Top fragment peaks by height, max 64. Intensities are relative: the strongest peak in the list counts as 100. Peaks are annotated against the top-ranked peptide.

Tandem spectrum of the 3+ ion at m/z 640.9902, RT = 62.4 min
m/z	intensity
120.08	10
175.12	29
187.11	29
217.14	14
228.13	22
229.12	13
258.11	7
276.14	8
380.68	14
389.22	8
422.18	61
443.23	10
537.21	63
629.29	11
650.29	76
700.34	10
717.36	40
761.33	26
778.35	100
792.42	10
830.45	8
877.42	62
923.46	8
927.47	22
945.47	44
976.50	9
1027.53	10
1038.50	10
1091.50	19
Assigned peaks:
y1 175.12
y3 422.18
y4 537.21
y5 650.29
y6 778.35
y7 877.42
y8 976.50
y9 1091.50
b2 276.14
b3 389.22
b7 717.36
b8 830.45
b9 945.47
y6-NH3 761.33
y6-H2O++ 380.68
b4-NH3 443.23
b6-NH3 629.29
b7-NH3 700.34
b9-H2O 927.47
int. VQ 228.13
int. ID 229.12
int. AEG 258.11
imm. F 120.08
Putative peptide: QFIAEGAIDVVQIDSC[Carbamidomethyl]R, 0.99
Molecular formula: C82H133N23O28S; Bonds covered: 11 of 16; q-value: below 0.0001; Protein match: L-fuconate dehydratase (BruAb1_0240, Q57FD7); Species: Brucella abortus; Precursor neutral mass: 1919.949 Da; Order taken from the database: Q1-F2, A4-A7, S15-C16

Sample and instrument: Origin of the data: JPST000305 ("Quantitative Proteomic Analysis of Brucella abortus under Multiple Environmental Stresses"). Organism(s): Brucella abortus. Sample conditions: strain: 104-M; material: cells. The protease here was trypsin. Measurements were performed with Q Exactive as the instrument.